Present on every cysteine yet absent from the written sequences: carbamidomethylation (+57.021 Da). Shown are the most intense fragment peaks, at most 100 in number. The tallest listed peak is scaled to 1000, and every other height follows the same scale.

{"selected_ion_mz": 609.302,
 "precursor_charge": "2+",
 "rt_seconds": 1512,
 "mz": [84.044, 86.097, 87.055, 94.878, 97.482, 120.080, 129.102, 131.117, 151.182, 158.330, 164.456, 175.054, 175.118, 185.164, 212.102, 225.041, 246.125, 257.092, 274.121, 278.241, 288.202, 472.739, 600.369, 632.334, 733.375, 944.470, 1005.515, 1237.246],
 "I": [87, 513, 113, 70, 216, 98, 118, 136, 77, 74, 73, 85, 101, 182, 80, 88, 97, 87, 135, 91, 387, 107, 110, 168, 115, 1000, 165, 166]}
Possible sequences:
* LCPNTTGADIR (0.99)
Mods: only the fixed ones
Molecular formula: C49H84N16O18S
Calculated monoisotopic mass: 1216.5870 Da
Matched intensity: 59%
Order taken from the database: L1-C2, P3-N4, T6-D9
Peak assignments: 86.097 L/I immonium, 87.055 N immonium, 175.118 y1, 212.102 internal PN, 246.125 a2, 274.121 b2, 288.202 y2, 472.739 y9^2+, 632.334 y6, 733.375 y7, 944.470 y9

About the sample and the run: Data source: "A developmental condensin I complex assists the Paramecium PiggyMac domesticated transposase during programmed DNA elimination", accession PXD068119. The sample was sourced from Paramecium tetraurelia. The digesting enzyme was trypsin. For these measurements the instrument was timsTOF Pro 2.